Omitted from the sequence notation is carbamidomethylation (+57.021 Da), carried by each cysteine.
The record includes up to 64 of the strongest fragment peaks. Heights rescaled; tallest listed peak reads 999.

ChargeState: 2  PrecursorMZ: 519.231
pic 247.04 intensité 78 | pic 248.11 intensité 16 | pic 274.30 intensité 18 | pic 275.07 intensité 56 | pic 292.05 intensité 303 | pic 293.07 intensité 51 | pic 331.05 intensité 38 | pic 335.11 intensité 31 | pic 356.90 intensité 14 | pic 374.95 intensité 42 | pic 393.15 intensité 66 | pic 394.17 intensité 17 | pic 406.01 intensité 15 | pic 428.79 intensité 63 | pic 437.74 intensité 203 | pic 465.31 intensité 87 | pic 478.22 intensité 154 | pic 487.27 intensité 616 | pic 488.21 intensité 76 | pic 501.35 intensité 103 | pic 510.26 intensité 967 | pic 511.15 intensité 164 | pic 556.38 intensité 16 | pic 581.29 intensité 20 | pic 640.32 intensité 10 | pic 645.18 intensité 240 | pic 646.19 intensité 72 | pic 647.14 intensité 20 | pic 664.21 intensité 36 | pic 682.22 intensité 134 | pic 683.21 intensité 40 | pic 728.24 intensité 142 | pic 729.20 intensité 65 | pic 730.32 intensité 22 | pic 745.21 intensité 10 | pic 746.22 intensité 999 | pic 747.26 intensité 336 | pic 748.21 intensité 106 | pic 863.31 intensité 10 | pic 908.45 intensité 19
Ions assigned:
ion	m/z
y5	746.22
p-H2O²⁺	510.26
y5+i	747.26
b2	292.05
y4	645.18
y6²⁺	437.74
y5-H2O	728.24
y4+i	646.19
b3	393.15
y6-H2O²⁺	428.79
b2-NH3	275.07
b3-H2O	374.95
y2	335.11
b3+i	394.17
b6	863.31
Assignment: YKTYM[Oxidation]CR (almost certain)
Modifications: oxidation on M5; Molecular formula: C44H68N12O13S2; Calculated mass: 1036.4470 Da; Share of listed intensity explained: 65%; Bond coverage: 5 of 6; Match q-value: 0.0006; Protein's organism: Homo sapiens; Observed mass: 1036.447 Da; Residues whose order the peaks leave open: Y4-M5

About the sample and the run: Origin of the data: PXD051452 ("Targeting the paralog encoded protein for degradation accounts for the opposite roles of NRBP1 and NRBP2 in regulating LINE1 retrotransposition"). Sample organism: Homo sapiens. Sample details: strain: MCF-7; material: cells; extract: immunoprecipitate, in-gel trypsin digest. The proteins had been digested by trypsin. The fragment scans are low resolution (about ±0.5 m/z).